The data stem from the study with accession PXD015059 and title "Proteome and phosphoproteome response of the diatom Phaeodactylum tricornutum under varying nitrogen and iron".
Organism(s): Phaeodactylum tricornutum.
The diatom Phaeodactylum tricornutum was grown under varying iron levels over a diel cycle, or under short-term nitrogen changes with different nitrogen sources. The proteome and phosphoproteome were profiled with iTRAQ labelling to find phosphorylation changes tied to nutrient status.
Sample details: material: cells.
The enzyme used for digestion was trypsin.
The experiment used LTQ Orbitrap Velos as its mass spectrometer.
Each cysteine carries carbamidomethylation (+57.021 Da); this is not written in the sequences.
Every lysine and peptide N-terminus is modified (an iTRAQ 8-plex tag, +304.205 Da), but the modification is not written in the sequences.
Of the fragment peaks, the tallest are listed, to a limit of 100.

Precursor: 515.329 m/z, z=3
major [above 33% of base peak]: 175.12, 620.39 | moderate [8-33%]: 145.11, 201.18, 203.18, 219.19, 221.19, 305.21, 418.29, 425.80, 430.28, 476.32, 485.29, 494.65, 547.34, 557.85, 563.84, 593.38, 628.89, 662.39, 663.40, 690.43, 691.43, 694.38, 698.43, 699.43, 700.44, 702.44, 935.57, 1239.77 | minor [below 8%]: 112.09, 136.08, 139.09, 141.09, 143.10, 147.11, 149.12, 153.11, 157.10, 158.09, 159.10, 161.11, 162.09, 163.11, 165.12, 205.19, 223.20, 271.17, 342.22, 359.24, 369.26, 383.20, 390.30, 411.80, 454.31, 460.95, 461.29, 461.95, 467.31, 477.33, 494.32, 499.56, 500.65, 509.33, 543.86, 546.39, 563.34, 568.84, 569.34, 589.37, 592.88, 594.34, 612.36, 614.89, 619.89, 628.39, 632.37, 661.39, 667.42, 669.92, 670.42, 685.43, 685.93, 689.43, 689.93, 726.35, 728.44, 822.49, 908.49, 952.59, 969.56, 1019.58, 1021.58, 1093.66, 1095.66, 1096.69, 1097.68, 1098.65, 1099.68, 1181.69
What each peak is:
ion	m/z
imm R-17	112.09
imm Y	136.08
y1-17	158.09
y1	175.12
y2-17	271.17
cleaved tag	305.21
y3	359.24
a1	390.30
b1	418.29
b2^2	425.80
y4	430.28
b3-18^2	467.31
b3^2	476.32
prec-18^3	509.33
b4^2	557.85
y7^2	563.84
b5^2	593.38
b6-18^2	619.89
b6^2	628.89
b7^2	685.43
y6	694.38
b4-18	1096.69
b4-17	1097.68
Peptide matches:
1. LKTYAALR (0.99)
Elemental formula: C57[13C]14H122N18[15N]2O17 | Bond coverage: 7 of 7 | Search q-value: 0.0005 | Protein: Argininosuccinate synthase (PTTT1_LOCUS7083, A0A8J9SPG7) | Species: Phaeodactylum tricornutum | Precursor neutral mass: 1542.965 Da